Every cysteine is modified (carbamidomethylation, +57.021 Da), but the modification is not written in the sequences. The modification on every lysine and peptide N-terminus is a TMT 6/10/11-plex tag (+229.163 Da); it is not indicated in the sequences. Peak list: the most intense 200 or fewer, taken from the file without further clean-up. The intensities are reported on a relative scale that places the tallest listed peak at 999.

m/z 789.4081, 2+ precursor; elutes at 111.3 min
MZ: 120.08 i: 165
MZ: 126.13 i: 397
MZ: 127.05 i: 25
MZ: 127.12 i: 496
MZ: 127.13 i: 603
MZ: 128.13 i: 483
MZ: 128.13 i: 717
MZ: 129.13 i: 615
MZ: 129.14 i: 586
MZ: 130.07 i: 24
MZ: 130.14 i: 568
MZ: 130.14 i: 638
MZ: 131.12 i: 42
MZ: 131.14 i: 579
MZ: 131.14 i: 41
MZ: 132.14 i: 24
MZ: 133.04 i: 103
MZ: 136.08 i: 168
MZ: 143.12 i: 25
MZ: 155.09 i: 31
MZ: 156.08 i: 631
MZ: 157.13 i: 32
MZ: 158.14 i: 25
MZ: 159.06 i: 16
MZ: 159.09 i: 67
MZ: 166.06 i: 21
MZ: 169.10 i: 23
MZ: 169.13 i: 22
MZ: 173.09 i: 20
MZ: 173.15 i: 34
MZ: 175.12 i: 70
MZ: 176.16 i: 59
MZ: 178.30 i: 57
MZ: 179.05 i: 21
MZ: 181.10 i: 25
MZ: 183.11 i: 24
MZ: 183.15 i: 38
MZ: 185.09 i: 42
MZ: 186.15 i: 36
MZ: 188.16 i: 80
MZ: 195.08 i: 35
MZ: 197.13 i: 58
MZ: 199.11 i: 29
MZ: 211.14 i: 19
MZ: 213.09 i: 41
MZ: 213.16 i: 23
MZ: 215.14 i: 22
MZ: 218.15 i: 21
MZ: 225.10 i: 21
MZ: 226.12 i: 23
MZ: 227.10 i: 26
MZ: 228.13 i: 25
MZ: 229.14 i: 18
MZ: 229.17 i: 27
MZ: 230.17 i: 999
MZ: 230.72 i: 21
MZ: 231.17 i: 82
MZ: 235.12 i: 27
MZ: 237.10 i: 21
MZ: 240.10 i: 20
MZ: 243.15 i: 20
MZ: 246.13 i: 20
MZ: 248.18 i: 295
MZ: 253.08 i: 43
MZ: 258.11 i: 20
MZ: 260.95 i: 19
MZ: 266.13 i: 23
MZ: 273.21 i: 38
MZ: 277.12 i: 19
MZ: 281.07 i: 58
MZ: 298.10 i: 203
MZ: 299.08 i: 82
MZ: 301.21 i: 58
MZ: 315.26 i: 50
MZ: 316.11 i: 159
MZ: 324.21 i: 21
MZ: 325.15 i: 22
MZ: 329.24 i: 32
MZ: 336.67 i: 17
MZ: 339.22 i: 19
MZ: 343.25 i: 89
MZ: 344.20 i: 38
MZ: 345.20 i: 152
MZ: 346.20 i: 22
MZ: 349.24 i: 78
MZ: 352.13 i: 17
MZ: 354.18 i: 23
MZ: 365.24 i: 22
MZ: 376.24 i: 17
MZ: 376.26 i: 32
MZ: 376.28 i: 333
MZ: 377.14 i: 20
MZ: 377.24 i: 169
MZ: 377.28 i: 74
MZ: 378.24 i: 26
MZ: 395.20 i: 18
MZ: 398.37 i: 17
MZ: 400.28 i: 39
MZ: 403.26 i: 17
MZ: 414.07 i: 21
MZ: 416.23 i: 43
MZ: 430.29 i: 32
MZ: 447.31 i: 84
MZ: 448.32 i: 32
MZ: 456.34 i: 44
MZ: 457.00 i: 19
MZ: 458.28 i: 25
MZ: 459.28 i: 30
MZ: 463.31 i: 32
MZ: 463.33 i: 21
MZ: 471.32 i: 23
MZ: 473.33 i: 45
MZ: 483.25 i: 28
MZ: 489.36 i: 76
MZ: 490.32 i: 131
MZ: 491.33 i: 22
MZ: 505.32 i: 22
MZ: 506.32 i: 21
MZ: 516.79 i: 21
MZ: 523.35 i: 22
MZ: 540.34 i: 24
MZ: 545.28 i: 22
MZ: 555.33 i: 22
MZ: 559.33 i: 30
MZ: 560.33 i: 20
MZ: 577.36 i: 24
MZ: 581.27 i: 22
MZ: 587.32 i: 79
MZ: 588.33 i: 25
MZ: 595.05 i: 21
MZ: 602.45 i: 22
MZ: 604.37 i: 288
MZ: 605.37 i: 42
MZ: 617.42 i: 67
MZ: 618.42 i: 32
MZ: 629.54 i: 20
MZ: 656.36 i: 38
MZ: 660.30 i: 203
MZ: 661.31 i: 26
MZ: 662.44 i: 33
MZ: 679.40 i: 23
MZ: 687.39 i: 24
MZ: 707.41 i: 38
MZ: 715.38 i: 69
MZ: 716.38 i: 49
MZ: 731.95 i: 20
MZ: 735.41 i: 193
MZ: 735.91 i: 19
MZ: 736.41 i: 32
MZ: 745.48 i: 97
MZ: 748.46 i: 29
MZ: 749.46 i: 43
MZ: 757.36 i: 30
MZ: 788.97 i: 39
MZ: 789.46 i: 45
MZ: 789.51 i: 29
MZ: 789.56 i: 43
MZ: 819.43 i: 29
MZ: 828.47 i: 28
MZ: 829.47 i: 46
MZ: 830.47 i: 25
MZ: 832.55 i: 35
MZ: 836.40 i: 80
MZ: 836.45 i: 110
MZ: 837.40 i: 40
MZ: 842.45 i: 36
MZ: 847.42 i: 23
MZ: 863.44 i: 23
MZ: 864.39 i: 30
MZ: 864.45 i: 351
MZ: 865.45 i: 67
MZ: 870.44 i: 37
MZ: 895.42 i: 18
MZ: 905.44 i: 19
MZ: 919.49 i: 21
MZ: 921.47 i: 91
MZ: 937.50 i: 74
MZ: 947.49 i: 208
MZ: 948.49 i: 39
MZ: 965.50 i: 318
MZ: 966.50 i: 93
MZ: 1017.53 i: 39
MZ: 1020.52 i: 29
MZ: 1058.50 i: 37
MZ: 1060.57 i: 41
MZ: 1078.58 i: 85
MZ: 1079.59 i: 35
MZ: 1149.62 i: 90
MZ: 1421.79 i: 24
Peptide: FLNMETIALCH
Assignment confidence: near certain, 99%
Other contenders: none found
Elemental formula: C67[13C]4H113N16[15N]O19S2; Precursor mass error: +4.6 ppm; Organism: Mus musculus; Order not shown by the fragments: none
Identified fragments: cleaved tag 230.17; reporter 128.13; reporter 130.14; y1 156.08; reporter 129.13; reporter 127.13; reporter 129.14; reporter 131.14; reporter 130.14; reporter 127.12; reporter 128.13; reporter 126.13; b5 864.45; b6 965.50; b3 604.37; b6-H2O 947.49; y2-H2O 298.10; b4 735.41; b1 377.24; imm. F 120.08; y2 316.11; b2 490.32; a5 836.45; imm. C(cam) 133.04; b6 13C 966.50; b8 1149.62; b7 1078.58; cleaved tag 13C 231.17; a1 349.24; a6 937.50; b5 13C 865.45; b3 13C 605.37; reporter 131.14; b7-H2O 1060.57; b6-H2O 13C 948.49; a4 707.41; b7 13C 1079.59; b4 13C 736.41; b1 13C 378.24; reporter 13C 132.14; b5-NH3 847.42; b2 13C 491.33
Probable co-eluting peptide: ADEDPIMGFHQM(+15.99)FLLK (3+), giving y1 376.28; b2 416.23; y2 489.36; b3 545.28; y3 602.45; b4 660.30; b5 757.36; b6 870.44; b8 1058.50

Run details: Source species: Mus musculus. Conditions of this sample: material: spinal cord, Triton X-100 insoluble fraction; extract: 0.5% Triton X-100 insoluble fraction. Peptides were generated by digestion with trypsin. Note that the instrument was Orbitrap Fusion Lumos.